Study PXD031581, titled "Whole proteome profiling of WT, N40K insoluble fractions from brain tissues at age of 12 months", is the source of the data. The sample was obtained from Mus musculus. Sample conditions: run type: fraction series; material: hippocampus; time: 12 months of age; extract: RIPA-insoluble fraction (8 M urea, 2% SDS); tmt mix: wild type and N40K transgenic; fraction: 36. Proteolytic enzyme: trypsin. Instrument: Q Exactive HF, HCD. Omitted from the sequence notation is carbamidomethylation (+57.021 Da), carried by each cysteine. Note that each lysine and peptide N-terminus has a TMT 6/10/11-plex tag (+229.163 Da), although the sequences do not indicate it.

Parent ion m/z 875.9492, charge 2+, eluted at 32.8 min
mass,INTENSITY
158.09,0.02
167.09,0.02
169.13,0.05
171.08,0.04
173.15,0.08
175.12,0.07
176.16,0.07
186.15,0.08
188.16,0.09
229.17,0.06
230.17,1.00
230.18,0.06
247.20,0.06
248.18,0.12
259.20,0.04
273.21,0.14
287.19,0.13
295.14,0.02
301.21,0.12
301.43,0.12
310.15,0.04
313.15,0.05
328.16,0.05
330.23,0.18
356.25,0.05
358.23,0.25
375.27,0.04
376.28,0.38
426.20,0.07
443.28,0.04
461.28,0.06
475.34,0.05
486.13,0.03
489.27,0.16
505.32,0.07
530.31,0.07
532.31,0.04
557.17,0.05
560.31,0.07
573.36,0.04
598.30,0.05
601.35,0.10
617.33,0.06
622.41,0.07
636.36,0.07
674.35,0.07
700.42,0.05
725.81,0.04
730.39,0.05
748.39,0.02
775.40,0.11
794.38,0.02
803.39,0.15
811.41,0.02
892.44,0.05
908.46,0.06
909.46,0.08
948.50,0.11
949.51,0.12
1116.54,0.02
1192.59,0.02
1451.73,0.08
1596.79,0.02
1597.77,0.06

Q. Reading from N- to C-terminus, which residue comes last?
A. That is lysine (K).

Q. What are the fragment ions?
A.
- y(1), 376.28
- y(2), 505.32
- y(3), 636.36
- y(6), 948.50
- b(1), 287.19
- b(2), 358.23
- b(3), 489.27
- b(4), 560.31
- b(5), 617.33
- b(6), 674.35
- b(7), 803.39
- a(1), 259.20
- a(2), 330.23
- a(3), 461.28
- a(4), 532.31
- a(7), 775.40
- internal PSQ-H2O, 295.14
- internal PSQ, 313.15
- whole tag, 230.17
- y(6) isotope, 949.51

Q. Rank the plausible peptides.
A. GAMAGGEPSQMEK
Confidence: 0.99

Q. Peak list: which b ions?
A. b1, b2, b3, b4, b5, b6 and b7.